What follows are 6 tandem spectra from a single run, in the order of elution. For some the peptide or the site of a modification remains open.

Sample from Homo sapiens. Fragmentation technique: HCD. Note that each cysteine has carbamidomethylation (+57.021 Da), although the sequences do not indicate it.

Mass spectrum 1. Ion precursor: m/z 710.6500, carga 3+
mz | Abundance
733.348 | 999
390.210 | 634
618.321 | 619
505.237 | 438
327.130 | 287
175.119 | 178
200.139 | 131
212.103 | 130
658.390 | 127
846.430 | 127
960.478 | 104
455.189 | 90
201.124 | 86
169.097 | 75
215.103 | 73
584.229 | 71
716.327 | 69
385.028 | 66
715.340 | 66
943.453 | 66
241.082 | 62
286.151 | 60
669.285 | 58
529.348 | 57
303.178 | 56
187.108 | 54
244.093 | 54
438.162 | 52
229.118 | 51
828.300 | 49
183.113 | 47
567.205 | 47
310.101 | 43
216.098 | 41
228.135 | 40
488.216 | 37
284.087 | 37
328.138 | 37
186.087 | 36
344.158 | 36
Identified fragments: 175.119 = y1; 303.178 = y2; 390.210 = y3; 505.237 = y4; 618.321 = y5; 733.348 = y6; 846.430 = y7; 960.478 = y8; 215.103 = b2; 669.285 = b6; 286.151 = y2-NH3; 715.340 = y6-H2O; 716.327 = y6-NH3; 943.453 = y8-NH3; 187.108 = a2; 186.087 = int AN; 200.139 = int NI-CO; 201.124 = int ID-CO; 212.103 = int PN; 216.098 = int SQ; 228.135 = int NI; 229.118 = int ID; 244.093 = int DQ; 327.130 = int DPN; 455.189 = int PNDQ; 584.229 = int PNDQE
Match: VDPNDQEEDGANIDLDSQR - fairly high, 90%
Explained intensity: 86%
Backbone bonds with an ion: 10 of 18
Neutral mass: 2128.928 Da
Residues the ladder does not order: V1-D2, P3-Q6, E7-A11

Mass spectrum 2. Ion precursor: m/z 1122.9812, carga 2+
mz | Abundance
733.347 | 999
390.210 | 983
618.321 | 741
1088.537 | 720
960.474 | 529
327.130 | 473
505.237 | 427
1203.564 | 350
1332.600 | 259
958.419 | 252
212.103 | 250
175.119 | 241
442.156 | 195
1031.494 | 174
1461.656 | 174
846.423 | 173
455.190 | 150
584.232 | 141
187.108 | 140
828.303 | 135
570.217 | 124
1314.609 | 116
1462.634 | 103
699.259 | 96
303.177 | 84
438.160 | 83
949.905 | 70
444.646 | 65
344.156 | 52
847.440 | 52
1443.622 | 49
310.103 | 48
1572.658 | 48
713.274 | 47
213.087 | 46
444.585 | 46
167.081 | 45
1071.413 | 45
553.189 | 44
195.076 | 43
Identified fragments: 175.119 = y1; 303.177 = y2; 390.210 = y3; 505.237 = y4; 618.321 = y5; 733.347 = y6; 846.423 = y7; 960.474 = y8; 1088.537 = y10; 1203.564 = y11; 1332.600 = y12; 1461.656 = y13; 958.419 = y17++; 1443.622 = y13-H2O; 949.905 = y17-NH3++; 187.108 = a2; 212.103 = int PN; 213.087 = int DP; 327.130 = int DPN; 442.156 = int DPND; 455.190 = int PNDQ; 584.232 = int PNDQE; 713.274 = int PNDQEE
Match: DVDPNDQEEDGANIDLDSQR - high, 99%
Explained intensity: 85%
Backbone bonds with an ion: 13 of 19
Neutral mass: 2243.948 Da
Residues the ladder does not order: D1-D3, P4-Q7, G11-A12

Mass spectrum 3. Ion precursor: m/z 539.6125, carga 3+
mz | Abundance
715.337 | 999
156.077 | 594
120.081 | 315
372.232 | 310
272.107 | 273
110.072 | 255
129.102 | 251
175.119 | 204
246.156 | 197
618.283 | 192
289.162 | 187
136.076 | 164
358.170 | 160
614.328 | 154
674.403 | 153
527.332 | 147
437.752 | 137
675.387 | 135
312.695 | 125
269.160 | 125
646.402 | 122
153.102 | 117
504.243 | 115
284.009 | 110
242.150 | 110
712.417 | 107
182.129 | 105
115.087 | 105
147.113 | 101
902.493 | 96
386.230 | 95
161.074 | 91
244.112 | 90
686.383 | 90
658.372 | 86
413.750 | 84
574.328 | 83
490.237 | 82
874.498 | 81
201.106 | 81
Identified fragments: 175.119 = y1; 246.156 = y2; 504.243 = y4; 618.283 = y5; 715.337 = y6; 358.170 = y6++; 527.332 = b4; 674.403 = b5; 386.230 = b6++; 902.493 = b7; 244.112 = y4-NH3++; 646.402 = a5; 874.498 = a7; 120.081 = imm. F
Match: RKIEFPMPNEEAR - high, 99%
Explained intensity: 42%
Backbone bonds with an ion: 8 of 12
Neutral mass: 1615.816 Da
Residues the ladder does not order: R1-E4

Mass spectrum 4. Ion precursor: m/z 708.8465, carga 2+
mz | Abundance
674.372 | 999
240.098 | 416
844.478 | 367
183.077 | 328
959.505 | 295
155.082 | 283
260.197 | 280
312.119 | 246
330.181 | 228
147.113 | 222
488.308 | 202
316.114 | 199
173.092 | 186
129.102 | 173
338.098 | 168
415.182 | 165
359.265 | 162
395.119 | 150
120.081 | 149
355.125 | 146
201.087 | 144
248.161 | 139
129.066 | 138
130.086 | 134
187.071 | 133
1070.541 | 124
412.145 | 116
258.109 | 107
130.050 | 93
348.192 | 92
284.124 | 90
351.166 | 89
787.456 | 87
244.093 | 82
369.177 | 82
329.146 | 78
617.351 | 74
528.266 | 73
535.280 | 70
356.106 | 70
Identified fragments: 147.113 = y1; 260.197 = y2; 359.265 = y3; 488.308 = y4; 617.351 = y5; 674.372 = y6; 787.456 = y7; 844.478 = y8; 959.505 = y9; 201.087 = b2; 129.102 = y1-H2O; 130.086 = y1-NH3; 1070.541 = y10-NH3; 535.280 = y10-H2O++; 183.077 = b2-H2O; 312.119 = b3-H2O; 173.092 = a2; 187.071 = int GE; 240.098 = int EQ-H2O; 244.093 = int QD; 258.109 = int EQ; 316.114 = int GEE; 329.146 = int AEQ; 415.182 = int GEEV
Match: EAEQDGIGEEVLK - high, 99%
Explained intensity: 71%
Backbone bonds with an ion: 10 of 12
Neutral mass: 1415.678 Da
Residues the ladder does not order: E1-A2, E3-Q4

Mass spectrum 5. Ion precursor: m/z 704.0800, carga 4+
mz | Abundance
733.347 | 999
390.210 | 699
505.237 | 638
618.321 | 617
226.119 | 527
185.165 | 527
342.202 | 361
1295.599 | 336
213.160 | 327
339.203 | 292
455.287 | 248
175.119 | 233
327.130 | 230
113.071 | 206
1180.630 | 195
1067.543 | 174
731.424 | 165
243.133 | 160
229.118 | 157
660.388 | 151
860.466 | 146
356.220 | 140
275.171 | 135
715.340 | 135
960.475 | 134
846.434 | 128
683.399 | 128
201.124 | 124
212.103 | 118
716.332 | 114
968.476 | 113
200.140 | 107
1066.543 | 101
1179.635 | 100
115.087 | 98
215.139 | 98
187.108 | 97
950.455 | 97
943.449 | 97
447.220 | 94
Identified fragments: 175.119 = y1; 390.210 = y3; 505.237 = y4; 618.321 = y5; 733.347 = y6; 846.434 = y7; 960.475 = y8; 213.160 = b2; 342.202 = b3; 455.287 = b4; 683.399 = b6; 715.340 = y6-H2O; 943.449 = y8-NH3; 185.165 = a2; 201.124 = int LD-CO; 215.139 = int IE-CO; 229.118 = int LD; 243.133 = int IE; 356.220 = int IEL
Match: VIELLDVDPN[+0.9840]DQEEDGANIDLDSQR - low, 50% / VIELLDVDPNDQ[+0.9840]EEDGANIDLDSQR - very low, 35% / VIELLDVDPNDQEEDGANIDLDSQR at M+1 - very low, 5%
Neutral mass: 2812.291 Da

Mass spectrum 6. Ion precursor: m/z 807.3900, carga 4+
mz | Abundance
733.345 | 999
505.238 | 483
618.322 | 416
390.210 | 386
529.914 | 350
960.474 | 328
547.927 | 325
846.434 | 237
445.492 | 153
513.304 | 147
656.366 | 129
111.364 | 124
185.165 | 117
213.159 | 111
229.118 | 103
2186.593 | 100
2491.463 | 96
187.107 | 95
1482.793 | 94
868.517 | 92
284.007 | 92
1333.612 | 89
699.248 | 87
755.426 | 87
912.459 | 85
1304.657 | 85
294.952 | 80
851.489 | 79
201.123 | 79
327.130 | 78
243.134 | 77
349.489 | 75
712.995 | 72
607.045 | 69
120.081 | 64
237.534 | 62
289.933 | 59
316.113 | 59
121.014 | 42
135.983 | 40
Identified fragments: 390.210 = y3; 505.238 = y4; 618.322 = y5; 733.345 = y6; 846.434 = y7; 960.474 = y8; 213.159 = b2; 513.304 = b5; 755.426 = b7; 868.517 = b8; 851.489 = b8-NH3; 185.165 = a2; 187.107 = int VS; 201.123 = int LD-CO; 229.118 = int LD; 243.134 = int IE; 327.130 = int DPN
Match: LVSNVIELLDVDPNDQEEDGANIDLDSQR at M+1 - fairly high, 85%
Explained intensity: 62%
Backbone bonds with an ion: 10 of 28
Neutral mass: 3225.531 Da (M+1 peak)
Residues the ladder does not order: L1-V2, S3-V5, I6-E7, L9-A21, S27-R29